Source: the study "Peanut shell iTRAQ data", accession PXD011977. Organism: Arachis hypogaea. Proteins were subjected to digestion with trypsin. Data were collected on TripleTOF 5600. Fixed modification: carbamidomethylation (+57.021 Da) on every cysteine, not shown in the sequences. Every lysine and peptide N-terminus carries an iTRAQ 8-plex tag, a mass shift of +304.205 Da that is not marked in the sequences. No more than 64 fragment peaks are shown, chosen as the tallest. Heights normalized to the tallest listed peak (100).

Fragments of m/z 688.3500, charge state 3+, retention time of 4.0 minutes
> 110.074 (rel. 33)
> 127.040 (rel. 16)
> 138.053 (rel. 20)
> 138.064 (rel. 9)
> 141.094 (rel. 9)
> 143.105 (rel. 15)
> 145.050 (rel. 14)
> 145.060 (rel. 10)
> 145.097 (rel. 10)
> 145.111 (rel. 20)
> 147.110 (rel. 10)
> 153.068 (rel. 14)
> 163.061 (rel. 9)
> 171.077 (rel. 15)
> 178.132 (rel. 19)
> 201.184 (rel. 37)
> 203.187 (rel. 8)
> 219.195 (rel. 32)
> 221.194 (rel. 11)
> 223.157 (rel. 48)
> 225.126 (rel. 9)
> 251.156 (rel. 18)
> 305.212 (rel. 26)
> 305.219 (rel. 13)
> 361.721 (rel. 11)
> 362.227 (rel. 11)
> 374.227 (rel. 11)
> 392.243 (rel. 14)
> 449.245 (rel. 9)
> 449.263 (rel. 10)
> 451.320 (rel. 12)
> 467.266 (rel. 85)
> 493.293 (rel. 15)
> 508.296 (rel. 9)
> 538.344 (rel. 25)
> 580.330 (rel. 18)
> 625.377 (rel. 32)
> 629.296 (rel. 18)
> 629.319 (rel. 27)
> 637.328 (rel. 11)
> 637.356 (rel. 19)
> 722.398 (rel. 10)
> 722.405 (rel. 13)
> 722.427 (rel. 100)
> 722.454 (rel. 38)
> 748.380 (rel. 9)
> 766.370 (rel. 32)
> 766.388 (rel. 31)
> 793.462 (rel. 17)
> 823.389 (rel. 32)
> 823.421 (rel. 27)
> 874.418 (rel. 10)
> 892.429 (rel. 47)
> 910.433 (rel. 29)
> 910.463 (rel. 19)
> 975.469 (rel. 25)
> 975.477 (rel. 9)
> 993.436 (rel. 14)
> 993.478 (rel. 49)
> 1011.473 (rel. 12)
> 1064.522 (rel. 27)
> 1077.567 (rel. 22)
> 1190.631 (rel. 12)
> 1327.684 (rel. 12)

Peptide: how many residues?
It has 16 residues.

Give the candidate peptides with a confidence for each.
STSGEGSTASTAPSSK, 99%

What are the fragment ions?
451.320 = y1 +K, 538.344 = y2 +S, 625.377 = y3 +S, 722.427 = y4 +P, 361.721 = y4++, 793.462 = y5 +A, 392.243 = b1 +S, 493.293 = b2 +T, 580.330 = b3 +S, 637.356 = b4 +G, 766.388 = b5 +E, 823.421 = b6 +G, 910.433 = b7 +S, 1011.473 = b8 +T, 748.380 = b5-H2O, 892.429 = b7-H2O, 993.478 = b8-H2O, 1064.522 = b9-H2O, 305.212 = cleaved tag

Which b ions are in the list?
b1, b2, b3, b4, b5, b6, b7 and b8.

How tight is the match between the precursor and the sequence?
The error is -17.3 ppm, given a calculated m/z of 688.3619.

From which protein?
Ubiquitin receptor RAD23 (Ahy_A09g042019, A0A445BEN5), residues 79 to 94; the same sequence is also encoded elsewhere (other genes: 1).